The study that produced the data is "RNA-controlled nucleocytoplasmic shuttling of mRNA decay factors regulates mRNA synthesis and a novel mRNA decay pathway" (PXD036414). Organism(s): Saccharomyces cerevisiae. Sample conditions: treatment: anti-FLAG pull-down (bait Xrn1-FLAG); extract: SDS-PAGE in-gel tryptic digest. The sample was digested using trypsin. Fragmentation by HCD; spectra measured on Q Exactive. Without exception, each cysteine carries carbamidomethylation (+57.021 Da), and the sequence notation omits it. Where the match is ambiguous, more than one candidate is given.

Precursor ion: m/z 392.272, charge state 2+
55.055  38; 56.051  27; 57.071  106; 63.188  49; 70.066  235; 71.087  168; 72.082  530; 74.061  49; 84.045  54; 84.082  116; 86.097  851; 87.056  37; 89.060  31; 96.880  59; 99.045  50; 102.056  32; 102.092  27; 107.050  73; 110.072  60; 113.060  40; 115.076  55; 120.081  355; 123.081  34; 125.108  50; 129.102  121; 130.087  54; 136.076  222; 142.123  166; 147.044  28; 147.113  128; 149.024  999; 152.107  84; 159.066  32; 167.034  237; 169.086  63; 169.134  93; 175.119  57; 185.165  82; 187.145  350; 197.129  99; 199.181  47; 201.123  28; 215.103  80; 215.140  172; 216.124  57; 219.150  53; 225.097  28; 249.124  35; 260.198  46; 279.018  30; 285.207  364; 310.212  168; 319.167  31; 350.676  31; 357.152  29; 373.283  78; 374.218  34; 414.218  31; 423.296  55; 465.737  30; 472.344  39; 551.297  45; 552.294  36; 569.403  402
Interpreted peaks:
- 147.113: y1 +K
- 260.198: y2 +I
- 373.283: y3 +L
- 472.344: y4 +V
- 569.403: y5 +P
- 285.207: y5^2
- 215.140: b2 +LT
- 129.102: y1-H2O
- 130.087: y1-NH3
- 197.129: b2-H2O
- 187.145: a2
- 310.212: internal PVL
- 423.296: internal PVLI
- 70.066: P immonium
- 72.082: V immonium
- 74.061: T immonium
- 84.082: K-NH3 immonium
- 86.097: L/I immonium
Proposed sequence: LTPVLIK, high
Modifications: none; Chemical formula: C38H70N8O9; Backbone bonds with an ion: 5 of 6; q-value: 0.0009; Protein: Glycylpeptide N-tetradecanoyltransferase (NMT1, P14743); Taxon: Saccharomyces cerevisiae; Neutral mass: 782.529 Da; Residues whose order the peaks leave open: L1-T2